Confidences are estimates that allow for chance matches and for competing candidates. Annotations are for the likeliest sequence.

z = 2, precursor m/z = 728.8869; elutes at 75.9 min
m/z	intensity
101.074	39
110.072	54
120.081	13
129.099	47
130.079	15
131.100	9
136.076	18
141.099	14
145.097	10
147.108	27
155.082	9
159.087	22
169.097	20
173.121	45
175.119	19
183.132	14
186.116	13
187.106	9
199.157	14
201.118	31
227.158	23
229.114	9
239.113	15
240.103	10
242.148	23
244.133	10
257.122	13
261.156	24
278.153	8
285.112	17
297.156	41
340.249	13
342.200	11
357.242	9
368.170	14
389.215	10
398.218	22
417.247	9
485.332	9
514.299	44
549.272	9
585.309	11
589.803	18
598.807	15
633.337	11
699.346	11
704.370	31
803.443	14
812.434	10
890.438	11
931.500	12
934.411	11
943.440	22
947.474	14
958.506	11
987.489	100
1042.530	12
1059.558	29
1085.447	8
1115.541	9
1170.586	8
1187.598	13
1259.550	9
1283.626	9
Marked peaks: 110.072: Imm-H | 120.081: Imm-F | 244.133: y2-NH3 | 261.156: b2 | 398.218: b3 | 417.247: y4 | 514.299: y5 | 549.272: b10²⁺ | 589.803: b11-H2O²⁺ | 598.807: b11²⁺ | 699.346: b6 | 812.434: b7 | 958.506: y9 | 1042.530: y10-NH3 | 1059.558: y10
Possible peptides:
1. IFHTAELMPGVNK (high)
Chemical formula: C66H105N17O18S
Backbone bonds with an ion: 9 of 12
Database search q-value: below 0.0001

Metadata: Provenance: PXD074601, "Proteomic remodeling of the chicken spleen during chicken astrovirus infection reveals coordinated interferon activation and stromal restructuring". Species sampled: Gallus gallus. The study asks how chicken astrovirus infection, linked to white chick syndrome, changes the spleen proteome. Twenty-one-day-old specific-pathogen-free White Leghorn chickens were orally infected with the virus or given PBS, and spleens taken 4 days later were compared by label-free quantitative proteomics and integrated with earlier RNA-seq data. The sample: strain: specific-pathogen-free White Leghorn; material: spleen; time: 4 days post-infection. The sample was digested using trypsin. Mass spectrometer used: Q Exactive.